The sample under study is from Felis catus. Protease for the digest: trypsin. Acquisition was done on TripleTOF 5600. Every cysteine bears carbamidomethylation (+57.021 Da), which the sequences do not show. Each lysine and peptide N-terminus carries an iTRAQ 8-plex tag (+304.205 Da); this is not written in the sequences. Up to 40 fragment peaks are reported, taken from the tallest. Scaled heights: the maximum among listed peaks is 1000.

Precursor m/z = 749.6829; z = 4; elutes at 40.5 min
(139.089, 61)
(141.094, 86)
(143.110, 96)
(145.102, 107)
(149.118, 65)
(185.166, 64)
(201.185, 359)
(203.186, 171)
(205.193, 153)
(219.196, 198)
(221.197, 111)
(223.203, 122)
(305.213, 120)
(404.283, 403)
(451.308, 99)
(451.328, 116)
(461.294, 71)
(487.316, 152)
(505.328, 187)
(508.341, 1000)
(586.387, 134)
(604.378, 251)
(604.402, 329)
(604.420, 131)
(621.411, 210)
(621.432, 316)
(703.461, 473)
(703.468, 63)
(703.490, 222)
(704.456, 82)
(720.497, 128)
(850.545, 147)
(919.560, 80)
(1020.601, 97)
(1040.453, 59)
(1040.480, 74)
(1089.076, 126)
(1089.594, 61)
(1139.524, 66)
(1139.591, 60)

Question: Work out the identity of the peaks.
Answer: y1 = 451.328, y2 = 508.341, y3 = 621.432, y4 = 720.497, b1 = 404.283, b2 = 505.328, b3 = 604.402, b4 = 703.468, b5 = 850.545, b14^2 = 1089.076, b2-H2O = 487.316, b3-H2O = 586.387, b6-H2O = 919.560, b7-H2O = 1020.601, tag ion = 305.213

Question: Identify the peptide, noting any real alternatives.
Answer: {"VTVVFSTVFKDDDDVVIGK": "99%"}

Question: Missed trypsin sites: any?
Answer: 1: after K10.

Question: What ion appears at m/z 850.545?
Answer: m/z 850.545 is assigned as b5, that is, the first 5 residues (VTVVF), charge 1+.

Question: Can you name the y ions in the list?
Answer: y1, y2, y3 and y4.